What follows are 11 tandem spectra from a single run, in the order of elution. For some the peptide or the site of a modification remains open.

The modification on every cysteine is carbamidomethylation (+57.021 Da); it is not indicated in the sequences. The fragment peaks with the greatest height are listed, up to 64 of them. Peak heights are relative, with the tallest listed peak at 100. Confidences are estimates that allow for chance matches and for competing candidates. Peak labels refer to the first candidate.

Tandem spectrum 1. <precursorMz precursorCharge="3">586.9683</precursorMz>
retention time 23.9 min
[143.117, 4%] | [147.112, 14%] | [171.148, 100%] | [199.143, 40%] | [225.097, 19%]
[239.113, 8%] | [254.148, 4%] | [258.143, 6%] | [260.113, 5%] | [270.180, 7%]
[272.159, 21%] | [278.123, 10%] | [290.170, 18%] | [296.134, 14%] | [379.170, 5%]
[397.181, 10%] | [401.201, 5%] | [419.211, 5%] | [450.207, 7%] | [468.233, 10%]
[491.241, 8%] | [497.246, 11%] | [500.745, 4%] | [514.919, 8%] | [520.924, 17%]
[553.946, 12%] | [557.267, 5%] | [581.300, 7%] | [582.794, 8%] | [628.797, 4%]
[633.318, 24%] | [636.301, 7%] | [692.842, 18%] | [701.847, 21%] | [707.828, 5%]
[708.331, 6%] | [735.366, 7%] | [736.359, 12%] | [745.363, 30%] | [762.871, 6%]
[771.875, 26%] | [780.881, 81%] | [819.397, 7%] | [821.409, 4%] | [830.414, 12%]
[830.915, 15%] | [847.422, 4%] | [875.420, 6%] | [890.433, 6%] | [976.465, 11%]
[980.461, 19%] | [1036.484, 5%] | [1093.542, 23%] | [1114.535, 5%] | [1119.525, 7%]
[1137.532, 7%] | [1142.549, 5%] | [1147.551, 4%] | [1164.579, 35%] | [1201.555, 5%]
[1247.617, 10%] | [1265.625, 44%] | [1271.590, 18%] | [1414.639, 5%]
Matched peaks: none made
Ranked matches: no reliable match

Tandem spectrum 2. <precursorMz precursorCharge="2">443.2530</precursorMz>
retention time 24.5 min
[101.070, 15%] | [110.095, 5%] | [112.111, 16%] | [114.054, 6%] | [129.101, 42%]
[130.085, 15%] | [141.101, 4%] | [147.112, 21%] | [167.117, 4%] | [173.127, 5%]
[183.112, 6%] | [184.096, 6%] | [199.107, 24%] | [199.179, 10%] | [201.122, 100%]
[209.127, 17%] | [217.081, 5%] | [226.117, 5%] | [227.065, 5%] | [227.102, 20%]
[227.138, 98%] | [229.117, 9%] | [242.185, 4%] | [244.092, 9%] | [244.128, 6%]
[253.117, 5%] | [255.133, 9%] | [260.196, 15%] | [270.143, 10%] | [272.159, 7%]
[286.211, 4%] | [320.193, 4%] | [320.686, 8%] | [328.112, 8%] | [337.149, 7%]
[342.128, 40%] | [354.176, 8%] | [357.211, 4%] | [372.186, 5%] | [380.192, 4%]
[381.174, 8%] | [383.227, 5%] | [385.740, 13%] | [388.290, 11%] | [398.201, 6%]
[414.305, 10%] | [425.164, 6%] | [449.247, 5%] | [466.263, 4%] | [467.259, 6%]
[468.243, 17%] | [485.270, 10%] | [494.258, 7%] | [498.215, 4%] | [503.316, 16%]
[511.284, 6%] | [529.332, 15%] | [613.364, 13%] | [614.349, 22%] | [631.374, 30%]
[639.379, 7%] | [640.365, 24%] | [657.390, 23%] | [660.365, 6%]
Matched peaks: none made
Ranked matches: none found

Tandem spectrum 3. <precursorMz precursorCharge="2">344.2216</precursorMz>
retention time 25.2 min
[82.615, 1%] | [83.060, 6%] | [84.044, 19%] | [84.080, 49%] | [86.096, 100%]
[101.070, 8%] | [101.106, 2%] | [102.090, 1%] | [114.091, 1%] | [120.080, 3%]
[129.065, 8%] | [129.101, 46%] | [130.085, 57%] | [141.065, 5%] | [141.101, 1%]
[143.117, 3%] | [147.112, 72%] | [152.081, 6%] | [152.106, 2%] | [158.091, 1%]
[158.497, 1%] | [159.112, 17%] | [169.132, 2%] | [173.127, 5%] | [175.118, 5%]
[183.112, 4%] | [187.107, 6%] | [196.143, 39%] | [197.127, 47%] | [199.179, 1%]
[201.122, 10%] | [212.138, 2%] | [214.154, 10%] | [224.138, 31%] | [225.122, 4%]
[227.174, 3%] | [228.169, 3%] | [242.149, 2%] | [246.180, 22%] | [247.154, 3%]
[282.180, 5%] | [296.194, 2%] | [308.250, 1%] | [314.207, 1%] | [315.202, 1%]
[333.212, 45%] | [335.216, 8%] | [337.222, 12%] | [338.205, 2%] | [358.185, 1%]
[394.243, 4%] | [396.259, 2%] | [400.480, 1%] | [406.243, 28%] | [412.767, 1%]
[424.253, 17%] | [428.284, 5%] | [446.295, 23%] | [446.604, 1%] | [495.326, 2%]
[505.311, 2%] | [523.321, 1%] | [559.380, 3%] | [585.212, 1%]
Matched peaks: none made
Ranked matches: no reliable match

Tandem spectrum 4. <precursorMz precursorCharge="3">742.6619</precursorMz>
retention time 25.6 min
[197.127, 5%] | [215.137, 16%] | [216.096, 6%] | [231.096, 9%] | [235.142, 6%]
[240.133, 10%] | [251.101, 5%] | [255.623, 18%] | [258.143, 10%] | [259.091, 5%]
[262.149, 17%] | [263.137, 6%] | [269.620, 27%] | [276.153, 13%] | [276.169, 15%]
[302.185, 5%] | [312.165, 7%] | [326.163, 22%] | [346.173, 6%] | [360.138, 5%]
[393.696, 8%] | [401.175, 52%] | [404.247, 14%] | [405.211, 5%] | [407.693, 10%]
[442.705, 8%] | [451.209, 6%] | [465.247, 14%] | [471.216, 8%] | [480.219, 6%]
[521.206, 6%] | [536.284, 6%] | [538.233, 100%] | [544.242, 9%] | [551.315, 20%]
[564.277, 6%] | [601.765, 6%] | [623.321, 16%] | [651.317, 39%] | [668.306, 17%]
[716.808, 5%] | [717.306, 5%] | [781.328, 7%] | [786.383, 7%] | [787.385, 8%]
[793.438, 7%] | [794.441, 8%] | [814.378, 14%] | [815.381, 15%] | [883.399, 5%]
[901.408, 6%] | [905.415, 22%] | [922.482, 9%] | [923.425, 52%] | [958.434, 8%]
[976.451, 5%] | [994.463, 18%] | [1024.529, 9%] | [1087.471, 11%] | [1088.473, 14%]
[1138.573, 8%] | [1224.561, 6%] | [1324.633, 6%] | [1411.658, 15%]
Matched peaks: none made
Ranked matches: no peptide assigned

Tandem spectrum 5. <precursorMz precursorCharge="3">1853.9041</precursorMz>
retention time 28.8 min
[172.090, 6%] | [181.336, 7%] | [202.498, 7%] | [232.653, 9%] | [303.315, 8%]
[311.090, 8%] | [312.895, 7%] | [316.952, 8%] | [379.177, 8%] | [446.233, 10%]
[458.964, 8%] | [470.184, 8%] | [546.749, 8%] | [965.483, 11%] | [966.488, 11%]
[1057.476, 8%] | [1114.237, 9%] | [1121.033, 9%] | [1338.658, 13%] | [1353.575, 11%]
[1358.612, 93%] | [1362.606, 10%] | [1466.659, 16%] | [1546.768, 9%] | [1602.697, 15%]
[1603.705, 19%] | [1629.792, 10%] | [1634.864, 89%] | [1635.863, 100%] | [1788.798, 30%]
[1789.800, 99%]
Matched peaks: none made
Ranked matches: none found

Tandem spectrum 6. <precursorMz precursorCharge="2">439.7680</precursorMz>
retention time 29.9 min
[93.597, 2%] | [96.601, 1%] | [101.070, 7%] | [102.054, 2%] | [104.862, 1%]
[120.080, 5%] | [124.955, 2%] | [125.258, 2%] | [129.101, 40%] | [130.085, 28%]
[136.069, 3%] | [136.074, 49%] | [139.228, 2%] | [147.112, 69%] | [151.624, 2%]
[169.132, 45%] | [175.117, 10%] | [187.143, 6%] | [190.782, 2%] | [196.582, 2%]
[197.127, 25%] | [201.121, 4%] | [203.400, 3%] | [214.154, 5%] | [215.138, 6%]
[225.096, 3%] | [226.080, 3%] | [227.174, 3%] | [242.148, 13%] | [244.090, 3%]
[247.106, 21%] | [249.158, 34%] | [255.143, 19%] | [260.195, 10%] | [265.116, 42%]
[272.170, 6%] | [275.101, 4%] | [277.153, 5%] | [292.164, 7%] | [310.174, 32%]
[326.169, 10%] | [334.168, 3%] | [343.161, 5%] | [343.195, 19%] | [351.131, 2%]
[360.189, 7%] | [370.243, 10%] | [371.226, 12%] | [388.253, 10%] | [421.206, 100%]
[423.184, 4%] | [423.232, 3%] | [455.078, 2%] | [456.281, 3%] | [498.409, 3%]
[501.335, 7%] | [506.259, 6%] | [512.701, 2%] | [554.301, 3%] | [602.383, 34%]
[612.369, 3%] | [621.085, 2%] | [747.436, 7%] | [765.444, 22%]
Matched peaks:
147.11,y1 +K
260.20,y2 +I
388.25,y3 +Q
501.34,y4 +I
602.38,y5 +T
765.44,y6 +Y
277.15,b2 +IY
129.10,y1-H2O
130.09,y1-NH3
370.24,y3-H2O
371.23,y3-NH3
747.44,y6-H2O
360.19,b3-H2O
249.16,a2
343.20,TIQ internal
456.28,TIQI internal
506.26,YTIQ internal
101.07,immonium Q
136.07,immonium Y
Ranked matches:
* IYTIQIK - 0.98
PTMs: none; Elemental formula: C42H71N9O11; Bond coverage: 6 of 6

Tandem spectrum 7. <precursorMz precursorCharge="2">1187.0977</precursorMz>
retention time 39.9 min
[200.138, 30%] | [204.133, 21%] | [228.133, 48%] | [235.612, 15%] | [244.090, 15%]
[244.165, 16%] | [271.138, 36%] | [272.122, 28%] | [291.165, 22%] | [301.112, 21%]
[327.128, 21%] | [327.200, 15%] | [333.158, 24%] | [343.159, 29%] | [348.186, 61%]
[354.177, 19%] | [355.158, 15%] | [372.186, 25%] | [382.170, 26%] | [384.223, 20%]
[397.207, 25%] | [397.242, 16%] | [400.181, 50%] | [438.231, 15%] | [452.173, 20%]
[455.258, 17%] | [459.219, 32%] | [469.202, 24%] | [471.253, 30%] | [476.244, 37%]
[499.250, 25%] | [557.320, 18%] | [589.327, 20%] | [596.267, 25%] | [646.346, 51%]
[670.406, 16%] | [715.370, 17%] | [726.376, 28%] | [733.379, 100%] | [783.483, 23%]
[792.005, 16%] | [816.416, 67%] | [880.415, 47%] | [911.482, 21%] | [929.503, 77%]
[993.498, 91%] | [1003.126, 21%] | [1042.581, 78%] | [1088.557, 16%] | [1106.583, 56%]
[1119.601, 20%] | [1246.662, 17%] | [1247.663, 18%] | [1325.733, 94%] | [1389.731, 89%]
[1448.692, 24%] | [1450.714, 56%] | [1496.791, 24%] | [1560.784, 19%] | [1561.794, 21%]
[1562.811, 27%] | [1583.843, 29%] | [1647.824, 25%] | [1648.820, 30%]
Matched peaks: none made
Ranked matches: not identified

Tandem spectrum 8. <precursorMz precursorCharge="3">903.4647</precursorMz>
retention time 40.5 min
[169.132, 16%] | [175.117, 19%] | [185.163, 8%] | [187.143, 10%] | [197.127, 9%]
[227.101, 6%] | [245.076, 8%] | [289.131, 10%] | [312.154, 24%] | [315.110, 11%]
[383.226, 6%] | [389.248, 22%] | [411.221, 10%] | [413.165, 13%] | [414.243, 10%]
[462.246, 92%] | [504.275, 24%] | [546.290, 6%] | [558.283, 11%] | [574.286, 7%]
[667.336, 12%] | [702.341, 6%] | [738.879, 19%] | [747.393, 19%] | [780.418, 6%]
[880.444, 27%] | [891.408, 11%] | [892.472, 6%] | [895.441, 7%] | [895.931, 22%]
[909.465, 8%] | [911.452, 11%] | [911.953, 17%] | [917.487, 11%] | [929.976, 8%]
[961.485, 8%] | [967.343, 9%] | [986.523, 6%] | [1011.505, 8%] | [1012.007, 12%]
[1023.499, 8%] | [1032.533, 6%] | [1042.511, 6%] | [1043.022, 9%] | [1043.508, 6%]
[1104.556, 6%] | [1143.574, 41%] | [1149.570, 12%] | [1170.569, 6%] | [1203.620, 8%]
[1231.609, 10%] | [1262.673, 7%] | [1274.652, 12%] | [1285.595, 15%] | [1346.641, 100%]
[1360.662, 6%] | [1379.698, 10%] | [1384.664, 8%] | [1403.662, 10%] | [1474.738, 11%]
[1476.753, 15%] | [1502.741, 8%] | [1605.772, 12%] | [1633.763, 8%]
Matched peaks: none made
Ranked matches: unknown

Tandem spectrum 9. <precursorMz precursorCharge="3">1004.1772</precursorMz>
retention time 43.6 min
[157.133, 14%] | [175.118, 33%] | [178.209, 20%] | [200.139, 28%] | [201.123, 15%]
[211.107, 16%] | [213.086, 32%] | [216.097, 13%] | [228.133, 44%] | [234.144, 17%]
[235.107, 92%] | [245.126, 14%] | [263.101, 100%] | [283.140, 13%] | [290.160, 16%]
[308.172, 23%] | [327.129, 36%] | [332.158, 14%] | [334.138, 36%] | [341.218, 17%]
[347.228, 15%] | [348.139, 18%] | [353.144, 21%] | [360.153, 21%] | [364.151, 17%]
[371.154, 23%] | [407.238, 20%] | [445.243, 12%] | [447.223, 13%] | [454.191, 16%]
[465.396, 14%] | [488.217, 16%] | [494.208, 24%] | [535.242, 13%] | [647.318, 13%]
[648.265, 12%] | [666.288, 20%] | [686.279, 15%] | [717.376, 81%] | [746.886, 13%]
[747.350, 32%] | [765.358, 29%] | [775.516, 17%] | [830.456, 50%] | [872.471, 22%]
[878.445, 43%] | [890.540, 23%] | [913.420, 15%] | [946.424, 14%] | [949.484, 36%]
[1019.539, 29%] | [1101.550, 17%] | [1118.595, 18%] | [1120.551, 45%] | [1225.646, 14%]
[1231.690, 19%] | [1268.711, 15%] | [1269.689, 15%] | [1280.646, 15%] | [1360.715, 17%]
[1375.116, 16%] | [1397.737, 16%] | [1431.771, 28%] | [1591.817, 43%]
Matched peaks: none made
Ranked matches: none found

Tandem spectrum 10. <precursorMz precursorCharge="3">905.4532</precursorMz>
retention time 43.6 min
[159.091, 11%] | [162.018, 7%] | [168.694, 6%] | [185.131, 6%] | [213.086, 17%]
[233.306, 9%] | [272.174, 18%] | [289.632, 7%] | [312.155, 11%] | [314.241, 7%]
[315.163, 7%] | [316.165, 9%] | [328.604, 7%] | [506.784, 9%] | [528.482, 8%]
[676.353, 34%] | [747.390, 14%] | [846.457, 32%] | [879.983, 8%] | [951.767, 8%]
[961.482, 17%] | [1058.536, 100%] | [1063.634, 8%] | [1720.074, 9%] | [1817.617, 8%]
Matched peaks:
676.35,y5
747.39,y6 +A
846.46,y7 +V
961.48,y8 +D
1058.54,y9 +P
272.17,a2
213.09,PD internal
312.16,PDV internal
316.17,PAF internal
159.09,immonium W
Ranked matches:
* WLDDIKNSQTIDGGLPDVAPAFWR - 0.60

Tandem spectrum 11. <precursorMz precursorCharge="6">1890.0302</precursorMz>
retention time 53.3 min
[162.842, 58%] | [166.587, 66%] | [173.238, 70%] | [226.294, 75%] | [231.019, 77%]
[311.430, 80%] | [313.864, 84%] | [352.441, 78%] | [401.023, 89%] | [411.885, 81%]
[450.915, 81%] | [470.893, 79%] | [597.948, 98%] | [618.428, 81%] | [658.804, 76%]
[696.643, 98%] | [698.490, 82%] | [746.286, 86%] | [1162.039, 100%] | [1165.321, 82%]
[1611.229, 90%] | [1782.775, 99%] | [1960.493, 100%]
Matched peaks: none made
Ranked matches: unassigned

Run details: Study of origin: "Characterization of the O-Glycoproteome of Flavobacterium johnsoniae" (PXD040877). Sample from Flavobacterium johnsoniae UW101. The study characterises the O-glycoproteome of the gliding Bacteroidota bacterium Flavobacterium johnsoniae, identifying glycosylation sites and the major glycan structure. Cells were fractionated into membrane (cell envelope), soluble and culture fluid fractions. Each fraction was separated by SDS-PAGE into 12 bands and analysed. Sample details: strain: UW101; material: soluble fraction; extract: SDS-PAGE gel bands, trypsin digest. Proteolytic enzyme: trypsin. What were the spectra measured on? Orbitrap Fusion Lumos.